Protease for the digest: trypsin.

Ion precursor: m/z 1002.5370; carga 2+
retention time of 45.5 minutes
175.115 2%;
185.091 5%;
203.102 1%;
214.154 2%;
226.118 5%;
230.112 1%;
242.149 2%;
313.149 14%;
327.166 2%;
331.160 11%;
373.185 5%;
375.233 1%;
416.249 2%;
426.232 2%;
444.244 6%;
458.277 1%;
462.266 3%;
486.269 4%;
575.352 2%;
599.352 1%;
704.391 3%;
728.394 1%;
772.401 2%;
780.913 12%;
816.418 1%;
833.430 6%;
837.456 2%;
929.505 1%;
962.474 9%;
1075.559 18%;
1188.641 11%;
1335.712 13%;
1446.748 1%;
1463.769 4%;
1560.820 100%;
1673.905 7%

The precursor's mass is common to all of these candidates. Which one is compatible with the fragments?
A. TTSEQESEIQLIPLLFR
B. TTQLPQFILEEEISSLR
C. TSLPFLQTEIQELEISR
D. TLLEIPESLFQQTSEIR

(B)
Per candidate, the matched b and y ions number 1 for A, 19 for B, 1 for C and 0 for D.

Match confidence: very high
Assignments:
185.091: b2-H2O+
203.102: b2+
214.154: int(QL-CO)
226.118: int(PQ)
230.112: int(TQ)
242.149: int(QL)
313.149: b3-H2O+
331.160: b3+
373.185: int(PQF)
375.233: y3+
416.249: a4+
426.232: b4-H2O+
444.244: b4+
462.266: y4+
486.269: int(LPQF)
575.352: y5+
599.352: int(PQFIL)
704.391: y6+
728.394: int(PQFILE)
772.401: y13-NH3++
780.913: y13++
816.418: b7+
833.430: y7+
837.456: y14++
929.505: b8+
962.474: y8+
1075.559: y9+
1188.641: y10+
1335.712: y11+
1446.748: y12-NH3+
1463.769: y12+
1560.820: y13+
1673.905: y14+